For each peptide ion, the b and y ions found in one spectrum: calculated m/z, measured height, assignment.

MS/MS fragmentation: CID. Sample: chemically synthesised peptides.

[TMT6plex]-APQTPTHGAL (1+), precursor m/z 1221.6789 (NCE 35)
397.219; 2 y4
498.267; 2 y5
526.319; 7 b3
595.320; 13 y6
627.366; 26 b4
696.367; 9 y7
825.467; 11 b6
921.479; 100 y9
962.526; 34 b7
1019.547; 16 b8
1090.584; 32 b9

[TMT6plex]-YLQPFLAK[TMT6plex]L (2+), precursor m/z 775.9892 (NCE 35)
393.234; 23 b1
489.360; 8 y2
506.318; 26 b2
523.334; 5 y7(2+)
560.397; 12 y3
634.376; 70 b3
673.481; 7 y4
710.442; 32 b8(2+)
731.429; 1 b4
820.549; 4 y5
878.497; 6 b5
917.602; 100 y6
991.581; 9 b6
1045.661; 18 y7
1062.619; 8 b7
1158.745; 21 y8

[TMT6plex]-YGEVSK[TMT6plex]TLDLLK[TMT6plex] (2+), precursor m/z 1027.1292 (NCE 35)
376.276; 19 y1
393.234; 4 b1
450.255; 2 b2
489.360; 10 y2
579.298; 15 b3
602.444; 66 y3
612.355; 2 b7(2+)
644.934; 1 y7(2+)
668.897; 2 b8(2+)
678.366; 8 b4
688.450; 5 y8(2+)
717.471; 13 y4
726.411; 43 b9(2+)
737.984; 9 y9(2+)
765.398; 4 b5
782.953; 10 b10(2+)
802.505; 2 y10(2+)
830.555; 15 y5
839.495; 15 b11(2+)
931.603; 9 y6
1122.656; 8 b6
1223.704; 7 b7
1288.860; 5 y7
1336.788; 7 b8
1375.892; 14 y8
1451.815; 100 b9
1474.961; 10 y9
1564.899; 14 b10
1604.004; 2 y10
1661.025; 8 y11
1677.983; 23 b11

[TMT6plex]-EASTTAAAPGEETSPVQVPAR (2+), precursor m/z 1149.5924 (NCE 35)
343.209; 2 y3
359.213; 4 b1
430.250; 5 b2
442.277; 2 y4
517.282; 6 b3
570.336; 2 y5
618.330; 7 b4
683.852; 1 y13(2+)
719.377; 13 b5
766.457; 9 y7
790.414; 26 b6
853.489; 5 y8
861.452; 52 b7
932.489; 72 b8
954.537; 11 y9
1083.579; 9 y10
1086.563; 2 b10
1212.622; 2 y11
1215.605; 4 b11
1269.643; 7 y12
1344.648; 4 b12
1366.696; 100 y13
1437.733; 30 y14
1445.696; 2 b13
1508.770; 22 y15
1532.728; 5 b14
1579.807; 13 y16
1680.855; 7 y17
1728.849; 1 b16
1781.903; 4 y18
1856.907; 3 b17
1868.935; 5 y19
1939.972; 5 y20
1955.976; 7 b18

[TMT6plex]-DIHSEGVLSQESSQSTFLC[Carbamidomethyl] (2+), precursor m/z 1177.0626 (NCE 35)
345.197; 12 b1
439.201; 3 y3
458.281; 11 b2
540.249; 5 y4
584.314; 4 b9(2+)
595.340; 25 b3
627.281; 4 y5
648.343; 5 b10(2+)
682.372; 13 b4
712.865; 20 b11(2+)
755.339; 3 y6
756.381; 16 b12(2+)
799.897; 11 b13(2+)
811.415; 30 b5
842.371; 5 y7
863.926; 43 b14(2+)
868.436; 22 b6
907.442; 18 b15(2+)
929.403; 7 y8
957.966; 18 b16(2+)
967.505; 80 b7
1004.968; 8 y18(2+)
1031.500; 43 b17(2+)
1058.446; 5 y9
1080.589; 100 b8
1088.042; 70 b18(2+)
1273.536; 8 y11
1295.679; 24 b10
1386.621; 7 y12
1424.722; 46 b11
1511.754; 14 b12
1542.710; 5 y14
1598.786; 7 b13
1671.753; 3 y15
1726.844; 18 b14
1758.785; 5 y16
1813.877; 4 b15
1895.844; 3 y17
1914.924; 3 b16

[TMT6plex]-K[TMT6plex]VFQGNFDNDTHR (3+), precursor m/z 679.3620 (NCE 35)
294.218; 5 b1(2+)
343.752; 9 b2(2+)
413.226; 36 y3
417.286; 14 b3(2+)
481.315; 23 b4(2+)
509.720; 5 y8(2+)
566.848; 23 b6(2+)
587.428; 9 b1
602.260; 9 y10(2+)
640.382; 18 b7(2+)
642.295; 36 y5
697.895; 73 b8(2+)
754.917; 14 b9(2+)
757.322; 9 y6
812.430; 100 b10(2+)
833.565; 9 b3
862.954; 14 b11(2+)
904.391; 9 y7
931.484; 36 b12(2+)
1075.455; 9 y9
1203.514; 5 y10

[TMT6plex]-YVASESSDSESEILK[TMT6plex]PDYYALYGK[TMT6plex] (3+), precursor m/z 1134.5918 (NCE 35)
376.276; 7 y1
393.234; 7 b1
433.297; 9 y2
492.302; 9 b2
563.339; 9 b3
596.361; 13 y3
611.321; 3 y8(2+)
650.371; 4 b4
709.445; 8 y4
779.414; 12 b5
780.482; 13 y5
838.477; 20 y10(2+)
866.446; 11 b6
895.019; 7 y11(2+)
943.545; 8 y6
951.561; 17 y12(2+)
953.478; 5 b7
1016.082; 11 y13(2+)
1042.544; 76 b15(2+)
1059.598; 22 y14(2+)
1068.505; 37 b8
1091.070; 18 b16(2+)
1106.608; 57 y7
1124.119; 3 y15(2+)
1148.583; 41 b17(2+)
1155.537; 3 b9
1167.635; 41 y16(2+)
1221.635; 5 y8
1225.149; 3 y17(2+)
1230.115; 8 b18(2+)
1284.579; 12 b10
1311.647; 21 b19(2+)
1318.688; 100 y9
1347.165; 8 b20(2+)
1371.611; 4 b11
1376.702; 5 y20(2+)
1403.707; 11 b21(2+)
1420.218; 16 y21(2+)
1455.737; 16 y22(2+)
1485.239; 9 b22(2+)
1500.654; 16 b12
1505.271; 20 y23(2+)
1513.750; 8 b23(2+)
1613.738; 21 b13
1675.946; 9 y10
1726.822; 12 b14
1789.030; 7 y11

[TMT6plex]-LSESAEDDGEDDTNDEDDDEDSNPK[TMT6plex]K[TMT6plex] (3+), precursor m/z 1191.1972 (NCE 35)
343.254; 2 b1
376.276; 6 y1
415.797; 15 y3(2+)
430.286; 3 b2
472.818; 4 y4(2+)
516.334; 70 y5(2+)
559.329; 10 b3
573.848; 10 y6(2+)
638.369; 33 y7(2+)
646.361; 6 b4
695.883; 49 y8(2+)
717.398; 7 b5
733.534; 3 y2
753.396; 49 y9(2+)
810.909; 13 y10(2+)
830.586; 24 y3
846.441; 13 b6
875.431; 41 y11(2+)
932.944; 10 y12(2+)
944.629; 4 y4
961.468; 49 b7
989.966; 5 y13(2+)
1031.661; 32 y5
1040.490; 59 y14(2+)
1076.495; 100 b8
1098.003; 42 y15(2+)
1133.516; 6 b9
1146.688; 10 y6
1155.516; 17 y16(2+)
1220.038; 1 y17(2+)
1248.549; 86 y18(2+)
1262.559; 11 b10
1275.731; 7 y7
1306.062; 33 y19(2+)
1363.575; 11 y20(2+)
1377.586; 41 b11
1390.758; 10 y8
1428.097; 5 y21(2+)
1463.615; 7 y22(2+)
1492.612; 43 b12
1505.785; 8 y9
1507.131; 10 y23(2+)
1571.653; 4 y24(2+)
1593.660; 6 b13
1598.658; 14 b25(2+)
1615.169; 15 y25(2+)
1620.812; 3 y10
1707.703; 32 b14
1749.854; 3 y11
1822.730; 25 b15
1864.881; 1 y12
1951.773; 5 b16

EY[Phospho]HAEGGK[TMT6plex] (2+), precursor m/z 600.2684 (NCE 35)
373.080; 3 b2
376.276; 9 y1
414.232; 82 y6(2+)
433.297; 20 y2
490.319; 100 y3
510.138; 25 b3
535.747; 26 y7(2+)
581.176; 26 b4
619.361; 73 y4
690.398; 49 y5
710.218; 35 b5
767.240; 8 b6
824.261; 6 b7
827.457; 5 y6

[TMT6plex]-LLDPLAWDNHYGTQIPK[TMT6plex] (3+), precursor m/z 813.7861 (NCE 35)
343.254; 5 b1
376.276; 14 y1
456.338; 6 b2
473.328; 100 y2
518.305; 1 y7(2+)
571.365; 80 b3
586.413; 18 y3
643.856; 11 y9(2+)
668.418; 2 b4
701.370; 5 y10(2+)
702.877; 53 b10(2+)
714.471; 10 y4
781.502; 21 b5
784.409; 22 b11(2+)
794.409; 9 y11(2+)
829.928; 3 y12(2+)
852.539; 17 b6
863.444; 9 b13(2+)
872.540; 49 y6
927.473; 31 b14(2+)
934.996; 67 y14(2+)
984.015; 59 b15(2+)
992.510; 3 y15(2+)
1032.541; 3 b16(2+)
1035.604; 27 y7
1038.619; 8 b7
1049.052; 5 y16(2+)
1153.646; 20 b8
1172.662; 3 y8
1267.688; 17 b9
1286.705; 2 y9
1404.747; 4 b10

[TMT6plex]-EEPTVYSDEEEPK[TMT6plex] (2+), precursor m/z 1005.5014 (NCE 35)
359.213; 15 b1
376.276; 9 y1
473.328; 100 y2
488.255; 56 b2
585.308; 6 b3
602.371; 15 y3
686.356; 18 b4
713.351; 9 y10(2+)
731.414; 15 y4
785.424; 53 b5
860.456; 56 y5
948.488; 32 b6
975.483; 24 y6
1035.520; 9 b7
1062.515; 29 y7
1150.547; 65 b8
1225.579; 47 y8
1279.589; 18 b9
1324.647; 9 y9
1408.632; 29 b10
1522.747; 56 y11
1537.674; 65 b11
1651.790; 9 y12

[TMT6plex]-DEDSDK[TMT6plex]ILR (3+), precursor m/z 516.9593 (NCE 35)
175.119; 10 y1
288.203; 1 y2
345.197; 7 b1
379.776; 89 y4(2+)
401.287; 1 y3
437.290; 2 y5(2+)
474.240; 7 b2
480.806; 100 y6(2+)
538.319; 11 y7(2+)
574.795; 21 b6(2+)
589.267; 66 b3
602.840; 11 y8(2+)
631.337; 29 b7(2+)
687.879; 63 b8(2+)
791.326; 27 b5